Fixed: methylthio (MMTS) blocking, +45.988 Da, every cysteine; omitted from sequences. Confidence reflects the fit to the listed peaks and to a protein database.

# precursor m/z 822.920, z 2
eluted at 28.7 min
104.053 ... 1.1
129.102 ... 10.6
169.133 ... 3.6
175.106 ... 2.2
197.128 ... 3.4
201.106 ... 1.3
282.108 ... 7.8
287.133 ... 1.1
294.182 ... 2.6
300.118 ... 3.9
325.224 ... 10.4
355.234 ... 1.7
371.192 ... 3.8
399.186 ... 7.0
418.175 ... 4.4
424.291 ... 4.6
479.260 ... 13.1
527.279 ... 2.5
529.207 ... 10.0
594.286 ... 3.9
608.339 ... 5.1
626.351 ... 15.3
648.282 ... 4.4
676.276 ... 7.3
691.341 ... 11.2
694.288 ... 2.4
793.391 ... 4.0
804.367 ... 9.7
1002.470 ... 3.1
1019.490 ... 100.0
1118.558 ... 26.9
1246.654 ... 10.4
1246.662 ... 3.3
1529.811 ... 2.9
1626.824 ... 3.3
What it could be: {"N(+0.98)SPVKVPETQFQNR": 0.90}
Modifications: deamidation on N1; Chemical formula: C71H113N21O24; Share of listed intensity explained: 70%; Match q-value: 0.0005; Protein: Guanylate cyclase (EOD39_8564, A0A662YZ26); Observed mass: 1643.825 Da; Order taken from the database: S2-P3, P7-E8, T9-R14
Annotated peaks:
793.391,y6+
1019.490,y8+
1118.558,y9+
1246.654,y10+
1529.811,y13+
300.118,b3+
399.186,b4+
527.279,b5+
626.351,b6+
1002.470,y8-NH3+
282.108,b3-H2O+
608.339,b6-H2O+
371.192,a4+
169.133,internal PV-CO
197.128,internal PV
325.224,internal PVK
424.291,internal PVKV

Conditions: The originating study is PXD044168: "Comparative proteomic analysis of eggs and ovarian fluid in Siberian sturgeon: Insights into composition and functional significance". The sample comes from Acipenser baerii. The digesting enzyme was trypsin. What were the spectra measured on? Orbitrap Exploris 480.